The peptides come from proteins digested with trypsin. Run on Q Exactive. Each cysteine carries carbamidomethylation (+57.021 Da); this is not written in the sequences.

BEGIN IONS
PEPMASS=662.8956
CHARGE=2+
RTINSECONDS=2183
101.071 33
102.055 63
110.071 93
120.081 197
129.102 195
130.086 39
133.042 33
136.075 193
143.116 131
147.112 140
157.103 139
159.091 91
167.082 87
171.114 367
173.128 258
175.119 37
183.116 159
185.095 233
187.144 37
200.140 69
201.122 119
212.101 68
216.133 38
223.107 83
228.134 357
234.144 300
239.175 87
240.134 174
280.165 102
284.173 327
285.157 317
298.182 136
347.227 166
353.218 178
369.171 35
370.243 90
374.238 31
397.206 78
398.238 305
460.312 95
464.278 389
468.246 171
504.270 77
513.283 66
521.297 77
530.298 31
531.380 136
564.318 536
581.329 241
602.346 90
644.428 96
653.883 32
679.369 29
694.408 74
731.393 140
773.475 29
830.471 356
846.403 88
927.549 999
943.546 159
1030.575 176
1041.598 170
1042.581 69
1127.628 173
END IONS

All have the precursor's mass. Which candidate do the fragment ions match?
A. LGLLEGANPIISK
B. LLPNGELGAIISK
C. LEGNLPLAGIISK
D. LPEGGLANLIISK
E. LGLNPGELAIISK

The peptide is LGLNPGELAIISK (E). Matched fragment ions of the b and y series: 7 for A, 4 for B, 4 for C, 5 for D and 12 for E.

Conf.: 99%
Ions assigned: 927.549 = y9, 464.278 = y9++, 171.114 = b2, 285.157 = GLN internal, 398.238 = b4, 234.144 = y2, 581.329 = PGELAI internal, 129.102 = y1-H2O, 468.246 = PGELA internal, 1041.598 = y10, 347.227 = y3, 147.112 = y1, 143.116 = a2, 644.428 = y6, 460.312 = y4, 370.243 = a4, 397.206 = PGEL internal, 521.297 = y10++, 102.055 = Imm-E, 130.086 = y1-NH3, 216.133 = y2-H2O, 653.883 = precursor-H2O++, 773.475 = y7